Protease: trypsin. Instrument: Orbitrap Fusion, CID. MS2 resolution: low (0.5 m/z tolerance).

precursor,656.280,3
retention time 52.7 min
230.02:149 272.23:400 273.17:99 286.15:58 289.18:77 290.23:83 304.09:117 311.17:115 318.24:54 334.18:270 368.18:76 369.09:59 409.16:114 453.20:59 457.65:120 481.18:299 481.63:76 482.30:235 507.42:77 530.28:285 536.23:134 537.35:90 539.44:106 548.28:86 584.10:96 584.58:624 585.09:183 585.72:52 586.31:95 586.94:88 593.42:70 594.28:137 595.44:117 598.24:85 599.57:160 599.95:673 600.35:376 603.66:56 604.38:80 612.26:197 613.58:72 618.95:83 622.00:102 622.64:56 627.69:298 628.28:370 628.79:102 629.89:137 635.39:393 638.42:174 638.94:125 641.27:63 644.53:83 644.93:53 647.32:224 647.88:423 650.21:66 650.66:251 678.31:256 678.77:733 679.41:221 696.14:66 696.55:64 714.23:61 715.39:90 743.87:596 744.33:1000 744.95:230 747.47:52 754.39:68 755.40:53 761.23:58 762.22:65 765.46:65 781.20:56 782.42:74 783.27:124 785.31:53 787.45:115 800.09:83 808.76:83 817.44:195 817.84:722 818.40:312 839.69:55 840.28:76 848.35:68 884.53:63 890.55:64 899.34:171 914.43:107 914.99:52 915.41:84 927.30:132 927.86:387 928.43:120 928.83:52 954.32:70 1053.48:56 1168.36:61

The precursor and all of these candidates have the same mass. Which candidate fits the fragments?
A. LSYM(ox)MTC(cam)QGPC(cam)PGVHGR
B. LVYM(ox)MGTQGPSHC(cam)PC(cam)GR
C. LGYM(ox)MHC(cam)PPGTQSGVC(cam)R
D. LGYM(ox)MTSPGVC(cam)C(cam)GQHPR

D fits best. Count of matched b and y ions: 4 for A, 2 for B, 9 for C and 23 for D.

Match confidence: 98%
Peak annotations: y12++ at 678.77 | y14++ at 817.84 | y15+++ at 599.95 | y10++ at 584.58 | y13++ at 743.87 | y2 at 272.23 | y16++ at 927.86 | y11++ at 628.28 | b4 at 481.18 | b3 at 334.18 | precursor-H2O+++ at 650.66 | b5 at 612.26 | y15++ at 899.34 | y5 at 594.28 | y9++ at 536.23 | y7++ at 457.65 | y3 at 409.16 | y7 at 914.43 | y11-H2O++ or y16+++ at 618.95 | y8++ at 507.42 | b7-H2O at 782.42 | b9 at 954.32 | y6 at 754.39 | b15++ at 848.35 | b10 at 1053.48